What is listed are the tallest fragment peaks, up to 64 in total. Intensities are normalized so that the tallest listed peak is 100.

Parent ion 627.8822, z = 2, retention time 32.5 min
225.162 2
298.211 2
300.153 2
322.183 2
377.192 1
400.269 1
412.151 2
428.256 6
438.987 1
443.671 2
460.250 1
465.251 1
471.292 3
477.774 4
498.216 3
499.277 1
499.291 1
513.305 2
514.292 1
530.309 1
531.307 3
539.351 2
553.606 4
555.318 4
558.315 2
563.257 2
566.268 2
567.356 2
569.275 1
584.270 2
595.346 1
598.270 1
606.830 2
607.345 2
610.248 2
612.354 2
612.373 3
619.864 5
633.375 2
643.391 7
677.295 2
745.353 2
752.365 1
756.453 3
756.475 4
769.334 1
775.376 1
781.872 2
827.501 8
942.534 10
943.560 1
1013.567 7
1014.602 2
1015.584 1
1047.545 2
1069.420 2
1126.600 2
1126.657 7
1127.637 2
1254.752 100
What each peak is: 225.162: b2-NH3, 298.211: int(AII), 428.256: b4, 471.292: a5, 499.291: b5, 530.309: y4, 555.318: y10-NH3^2, 595.346: b6-NH3, 612.373: b6, 643.391: y5, 756.475: y6, 827.501: y7, 942.534: y8, 1013.567: y9, 1126.657: y10, 1254.752: precursor
Proposed peptide: KLADAIIQLNR (99%)
PTMs: none; Elemental formula: C55H99N17O16; Calculated monoisotopic mass: 1253.7456 Da; Mass error: +3.4 ppm; Intensity explained: 66%; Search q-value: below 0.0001; From protein: OmpA family protein (BruAb1_1699, Q57BG6); Protein positions: 245-255; Neutral mass: 1253.750 Da

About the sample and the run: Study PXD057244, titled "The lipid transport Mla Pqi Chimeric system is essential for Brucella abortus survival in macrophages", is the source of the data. Source species: Brucella abortus. Recorded for this sample: material: cell lysate; extract: Strep-tag affinity pull-down of MpcA (MagStrep XT beads). The digest was prepared with trypsin. Instrument used: timsTOF Pro.